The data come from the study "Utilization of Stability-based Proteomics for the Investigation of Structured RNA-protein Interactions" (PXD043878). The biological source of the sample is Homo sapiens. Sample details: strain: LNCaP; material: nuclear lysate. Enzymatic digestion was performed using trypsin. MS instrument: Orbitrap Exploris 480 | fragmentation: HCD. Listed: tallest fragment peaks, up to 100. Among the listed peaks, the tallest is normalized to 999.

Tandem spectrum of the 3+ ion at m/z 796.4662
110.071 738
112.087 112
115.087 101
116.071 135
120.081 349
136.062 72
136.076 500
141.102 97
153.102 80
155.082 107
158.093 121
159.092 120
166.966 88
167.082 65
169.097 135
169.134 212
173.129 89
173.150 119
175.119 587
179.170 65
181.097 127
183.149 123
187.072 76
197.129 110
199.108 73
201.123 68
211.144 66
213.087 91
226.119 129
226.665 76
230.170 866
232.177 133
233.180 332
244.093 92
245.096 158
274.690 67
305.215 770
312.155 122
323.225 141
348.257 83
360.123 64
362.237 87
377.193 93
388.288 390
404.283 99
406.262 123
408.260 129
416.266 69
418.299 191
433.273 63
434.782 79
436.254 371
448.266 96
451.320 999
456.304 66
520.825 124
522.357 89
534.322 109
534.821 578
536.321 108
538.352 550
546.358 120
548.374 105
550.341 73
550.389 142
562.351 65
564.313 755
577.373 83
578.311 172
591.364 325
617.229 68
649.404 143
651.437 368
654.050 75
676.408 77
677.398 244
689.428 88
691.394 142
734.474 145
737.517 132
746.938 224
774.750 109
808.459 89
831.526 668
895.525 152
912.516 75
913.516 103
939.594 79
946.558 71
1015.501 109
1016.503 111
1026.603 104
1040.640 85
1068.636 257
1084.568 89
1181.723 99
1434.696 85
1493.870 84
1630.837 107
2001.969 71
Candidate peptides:
- (+304.21)-K(+304.21)MAELPVDPM(+15.99)LSK(+304.21)	0.99
Calculated mass: 2386.3786 Da | Intensity explained: 33% | Observed mass: 2386.377 Da
Peak labels: 305.215 -> cleaved tag, 312.155 -> int(PVD), 360.123 -> int(DPM(+15.99)), 416.266 -> y5-CH4SO++, 434.782 -> b2++, 448.266 -> y5++, 451.320 -> y1, 534.821 -> b4++, 538.352 -> y2, 591.364 -> b5++, 651.437 -> y3, 689.428 -> b7++, 734.474 -> y4-CH4SO, 737.517 -> b1, 746.938 -> b8++, 831.526 -> y5-CH4SO, 895.525 -> y5, 939.594 -> b3, 946.558 -> y6-CH4SO, 1040.640 -> a4, 1068.636 -> b4, 1181.723 -> b5